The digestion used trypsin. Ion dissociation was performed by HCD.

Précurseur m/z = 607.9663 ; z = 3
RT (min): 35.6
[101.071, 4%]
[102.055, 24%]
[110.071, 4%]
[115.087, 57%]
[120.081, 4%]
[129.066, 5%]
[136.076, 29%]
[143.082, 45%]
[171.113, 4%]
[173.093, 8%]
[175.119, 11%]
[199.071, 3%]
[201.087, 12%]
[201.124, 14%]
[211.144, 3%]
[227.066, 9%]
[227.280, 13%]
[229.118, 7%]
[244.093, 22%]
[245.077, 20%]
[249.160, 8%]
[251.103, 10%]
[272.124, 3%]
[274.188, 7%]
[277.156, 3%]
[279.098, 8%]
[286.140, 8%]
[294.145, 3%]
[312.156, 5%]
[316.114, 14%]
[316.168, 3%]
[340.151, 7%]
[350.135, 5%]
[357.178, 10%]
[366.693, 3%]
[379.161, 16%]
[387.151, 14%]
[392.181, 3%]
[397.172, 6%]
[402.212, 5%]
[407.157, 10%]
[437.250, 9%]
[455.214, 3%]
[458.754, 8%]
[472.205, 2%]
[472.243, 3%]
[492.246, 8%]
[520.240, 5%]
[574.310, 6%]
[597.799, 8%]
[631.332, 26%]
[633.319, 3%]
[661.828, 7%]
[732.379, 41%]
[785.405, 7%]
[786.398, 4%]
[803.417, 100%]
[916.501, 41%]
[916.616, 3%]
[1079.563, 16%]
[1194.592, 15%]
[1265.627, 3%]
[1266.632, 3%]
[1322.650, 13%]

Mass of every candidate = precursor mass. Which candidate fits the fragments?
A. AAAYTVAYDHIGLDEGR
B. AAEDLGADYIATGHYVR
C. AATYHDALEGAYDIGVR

B, which is AAEDLGADYIATGHYVR.

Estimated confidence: very high
Explained peaks: 803.417 is y7; 115.087 is a2; 143.082 is b2; 732.379 is y6; 916.501 is y8; 136.076 is Y immonium; 631.332 is y5; 102.055 is E immonium; 244.093 is internal GAD; 245.077 is internal ED; 1079.563 is y9; 1194.592 is y10; 201.124 is internal DL-CO; 316.114 is internal AED; 387.151 is b4; 1322.650 is y12; 201.087 is internal AE; 175.119 is y1; 251.103 is internal DY-CO; 357.178 is internal DLGA; 407.157 is internal GADY; 437.250 is y3; 227.066 is internal ED-H2O; 173.093 is internal AT; 286.140 is internal DLG; 279.098 is internal DY; 458.754 is y8²⁺; 597.799 is y10²⁺; 249.160 is internal YI-CO; 785.405 is y7-H2O; 661.828 is y12²⁺; 229.118 is internal DL; 274.188 is y2; 574.310 is y4; 402.212 is y7²⁺; 350.135 is internal ADY; 129.066 is internal GA; 171.113 is internal LG; 110.071 is H immonium; 101.071 is internal GA-CO; 786.398 is y7-NH3; 272.124 is b3; 633.319 is y11²⁺; 277.156 is internal YI; 1266.632 is y11 13C; 1265.627 is y11; 392.181 is internal DYI; 366.693 is y6²⁺; 316.168 is y5²⁺